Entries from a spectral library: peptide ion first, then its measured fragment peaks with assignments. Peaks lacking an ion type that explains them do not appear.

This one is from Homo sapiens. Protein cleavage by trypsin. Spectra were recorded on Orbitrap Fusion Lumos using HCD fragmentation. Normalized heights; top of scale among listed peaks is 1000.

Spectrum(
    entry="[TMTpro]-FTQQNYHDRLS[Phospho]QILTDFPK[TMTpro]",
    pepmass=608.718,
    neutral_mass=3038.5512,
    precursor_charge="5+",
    masses=[120.0803,217.0810,274.6893,305.2134,348.2229,451.3190,452.2833,548.3719,672.6585,681.3870,710.3535,747.8709,782.3768,804.4147,838.9222,902.9524,923.4853,959.4952,1008.4805,1016.0331,1065.0240,1124.0731],
    heights=[710,36,1000,44,28,792,34,692,135,91,82,35,156,44,106,193,47,98,31,43,26,91],
    ion=["imm F","int(TD)","y2++","tag ion","y3++","y1","b1","y2","b13+++","b3","b14+++","b9++","b16+++","b10++","b11-H3PO4++","b12-H3PO4++","b5","b13-H3PO4++","b13++","b14-H3PO4++","b14++","b16-H3PO4++"]
)
P(correct): 0.99

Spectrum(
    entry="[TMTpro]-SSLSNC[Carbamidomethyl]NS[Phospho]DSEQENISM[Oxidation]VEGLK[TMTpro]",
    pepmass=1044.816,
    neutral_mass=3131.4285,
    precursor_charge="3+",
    masses=[235.0739,258.1077,305.2136,392.2458,451.3191,479.2775,564.4037,592.3613,621.4240,679.3931,732.4563,750.4658,793.4363,849.5331,925.4722,932.5703,953.4658,996.5692,1019.6030,1067.5078,1083.6007,1136.5286,1246.7268,1251.5555,1310.7272,1338.5906,1349.5314,1467.6320,1547.5989],
    heights=[81,68,157,138,1000,69,158,217,610,241,123,631,215,419,63,97,226,107,359,223,448,66,82,128,77,67,61,115,75],
    ion=["int(SM[Oxidation])","int(EQ)","tag ion","b1","y1","b2","y2","b3","y3","b4","y4-H2O","y4","b5","y5","a6","y6-CH4SO","b6","y6","y7-CH4SO","b7","y7","b8-H3PO4","y9-CH4SO","b9-H3PO4","y9","b10-H3PO4","b9","b11-H3PO4","b11-H2O"]
)
P(correct): 0.95